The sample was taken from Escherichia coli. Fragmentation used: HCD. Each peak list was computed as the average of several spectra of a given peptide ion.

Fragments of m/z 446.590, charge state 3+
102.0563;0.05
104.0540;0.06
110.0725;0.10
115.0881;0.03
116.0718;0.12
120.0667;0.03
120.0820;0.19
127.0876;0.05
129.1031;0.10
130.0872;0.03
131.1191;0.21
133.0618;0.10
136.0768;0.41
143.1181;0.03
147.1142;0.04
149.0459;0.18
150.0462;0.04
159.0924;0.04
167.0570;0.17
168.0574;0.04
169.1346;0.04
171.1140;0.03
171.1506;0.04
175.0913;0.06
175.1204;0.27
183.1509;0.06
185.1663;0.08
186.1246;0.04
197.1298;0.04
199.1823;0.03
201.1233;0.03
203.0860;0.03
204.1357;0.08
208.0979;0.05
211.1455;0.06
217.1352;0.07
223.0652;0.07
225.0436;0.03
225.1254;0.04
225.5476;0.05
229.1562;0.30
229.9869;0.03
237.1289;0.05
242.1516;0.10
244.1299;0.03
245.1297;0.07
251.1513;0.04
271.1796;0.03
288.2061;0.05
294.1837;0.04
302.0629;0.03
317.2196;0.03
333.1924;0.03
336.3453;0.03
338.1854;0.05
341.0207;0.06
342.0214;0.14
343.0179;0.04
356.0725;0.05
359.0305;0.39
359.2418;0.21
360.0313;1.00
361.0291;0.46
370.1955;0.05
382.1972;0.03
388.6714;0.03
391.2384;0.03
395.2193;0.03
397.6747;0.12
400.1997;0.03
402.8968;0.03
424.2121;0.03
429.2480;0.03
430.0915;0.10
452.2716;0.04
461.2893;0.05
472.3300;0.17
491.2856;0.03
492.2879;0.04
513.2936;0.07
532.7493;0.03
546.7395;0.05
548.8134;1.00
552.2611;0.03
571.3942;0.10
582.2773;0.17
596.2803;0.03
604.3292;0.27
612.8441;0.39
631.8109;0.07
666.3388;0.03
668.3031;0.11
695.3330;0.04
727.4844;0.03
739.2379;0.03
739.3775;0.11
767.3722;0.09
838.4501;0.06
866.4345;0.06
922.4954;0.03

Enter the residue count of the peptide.
Its length is 12 residues.

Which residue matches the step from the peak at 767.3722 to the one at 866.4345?
The spacing comes out at 99.0623. That corresponds to valine (V), residue mass 99.0684.

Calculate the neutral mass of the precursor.
Taking the proton mass 1.00728 off the m/z and then multiplying by 3 gives 1336.748 Da.

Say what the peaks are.
175.1204 (y1 +R); 288.2061 (y2 +I); 359.2418 (y3 +A); 472.3300 (y4 +I); 571.3942 (y5 +V); 727.4844 (y7 +GV); 513.2936 (y9++ +FE(+21.98)); 548.8134 (y10++ +A); 612.8441 (y11++ +Q); 242.1516 (b2 +LQ); 668.3031 (b6); 767.3722 (b7 +V); 866.4345 (b8 +V); 271.1796 (y2-NH3); 604.3292 (y11-NH3++); 225.1254 (b2-NH3); 739.3775 (a7); 838.4501 (a8); 120.0820 (imm F)

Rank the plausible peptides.
LQAFEGVVIAIR, carrying a sodium ion in place of a proton (+21.982 Da) at an undetermined site
Estimated probability: 0.99
Also possible: none in contention